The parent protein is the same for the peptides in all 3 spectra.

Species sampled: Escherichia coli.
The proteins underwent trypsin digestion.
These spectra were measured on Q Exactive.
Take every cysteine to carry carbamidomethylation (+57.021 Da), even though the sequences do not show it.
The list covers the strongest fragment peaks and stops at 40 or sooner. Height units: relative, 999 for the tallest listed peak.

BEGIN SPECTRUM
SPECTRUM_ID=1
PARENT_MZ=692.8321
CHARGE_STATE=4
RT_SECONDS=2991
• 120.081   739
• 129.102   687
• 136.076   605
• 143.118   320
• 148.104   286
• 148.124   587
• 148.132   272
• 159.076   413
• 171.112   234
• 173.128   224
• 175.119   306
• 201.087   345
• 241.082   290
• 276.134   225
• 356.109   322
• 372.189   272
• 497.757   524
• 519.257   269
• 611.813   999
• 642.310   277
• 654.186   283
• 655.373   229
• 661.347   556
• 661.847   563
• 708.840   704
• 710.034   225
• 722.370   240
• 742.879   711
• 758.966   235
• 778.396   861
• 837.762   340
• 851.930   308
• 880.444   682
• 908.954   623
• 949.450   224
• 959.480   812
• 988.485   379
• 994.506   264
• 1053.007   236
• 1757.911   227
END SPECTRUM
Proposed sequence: TGVNFGAGM(ox)TGGFAYVLDESGDFRKR (0.99)
Matched peaks: 611.813 y10++; 778.396 y13++; 959.480 y17++; 120.081 F immonium; 742.879 y12++; 880.444 y15++; 908.954 y16++; 136.076 Y immonium; 661.847 y11++ M+1; 661.347 y11++; 497.757 y8++; 159.076 b2; 851.930 y14++; 175.119 y1; 372.189 b4; 519.257 b5; 994.506 y8; 276.134 FGA internal

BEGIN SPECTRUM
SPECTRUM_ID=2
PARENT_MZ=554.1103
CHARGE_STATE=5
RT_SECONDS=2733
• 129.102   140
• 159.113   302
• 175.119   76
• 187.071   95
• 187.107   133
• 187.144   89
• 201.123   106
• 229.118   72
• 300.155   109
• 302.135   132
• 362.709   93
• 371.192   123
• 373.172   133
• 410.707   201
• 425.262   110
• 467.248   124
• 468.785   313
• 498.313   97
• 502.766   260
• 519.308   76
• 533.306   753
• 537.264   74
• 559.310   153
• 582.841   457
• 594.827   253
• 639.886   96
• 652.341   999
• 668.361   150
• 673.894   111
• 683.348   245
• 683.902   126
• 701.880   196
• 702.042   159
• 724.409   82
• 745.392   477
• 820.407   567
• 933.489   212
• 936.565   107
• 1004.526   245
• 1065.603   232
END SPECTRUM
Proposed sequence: KRVNPELVEVLSVDALAIHEEHLR (0.99)
Matched peaks: 652.341 y11++; 533.306 b9++; 820.407 y6; 745.392 y13++; 582.841 b10++; 468.785 b8++; 159.113 SV-CO internal; 502.766 y8++; 594.827 y10++; 683.348 y5; 1004.526 y8; 1065.603 b9; 933.489 y7; 410.707 y6++; 701.880 y12++; 559.310 y9++; 187.107 SV internal; 373.172 SVDA internal; 302.135 SVD internal; 467.248 y7++; 371.192 DALA internal; 673.894 b12-H2O++; 425.262 y3; 300.155 DAL internal; 936.565 b8; 201.123 LS internal; 498.313 b4; 187.071 DA internal; 362.709 b6++; 724.409 b6; 175.119 y1; 229.118 VE internal

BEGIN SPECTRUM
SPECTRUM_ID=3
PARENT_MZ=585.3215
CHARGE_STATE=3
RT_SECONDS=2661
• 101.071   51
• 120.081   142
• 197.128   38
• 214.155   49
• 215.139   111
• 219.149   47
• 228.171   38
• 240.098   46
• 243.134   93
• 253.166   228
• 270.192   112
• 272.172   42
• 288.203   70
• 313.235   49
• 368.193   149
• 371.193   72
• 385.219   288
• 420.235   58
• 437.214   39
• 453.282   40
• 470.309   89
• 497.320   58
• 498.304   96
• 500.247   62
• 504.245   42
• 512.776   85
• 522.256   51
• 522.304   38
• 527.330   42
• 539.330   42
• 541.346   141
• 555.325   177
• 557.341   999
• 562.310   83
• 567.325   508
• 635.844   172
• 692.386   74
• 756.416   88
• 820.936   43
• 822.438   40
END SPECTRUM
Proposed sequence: IEQIFVNAPAGWRPR (0.99)
Matched peaks: 635.844 y11++; 120.081 F immonium; 215.139 a2; 243.134 b2; 756.416 y13++; 512.776 y9++; 562.310 y10++; 692.386 y12++; 371.193 b3; 420.235 y7++; 101.071 Q immonium; 820.936 y14++; 272.172 y2; 822.438 y7-NH3

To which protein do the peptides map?
Glutamate synthase [NADPH] large chain (gltB, P09831).

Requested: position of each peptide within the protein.
IEQIFVNAPAGWRPR (137-151), TGVNFGAGMTGGFAYVLDESGDFRKR (1381-1406), KRVNPELVEVLSVDALAIHEEHLR (1405-1428).

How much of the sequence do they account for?
63 of 1486 amino acid residues (4%).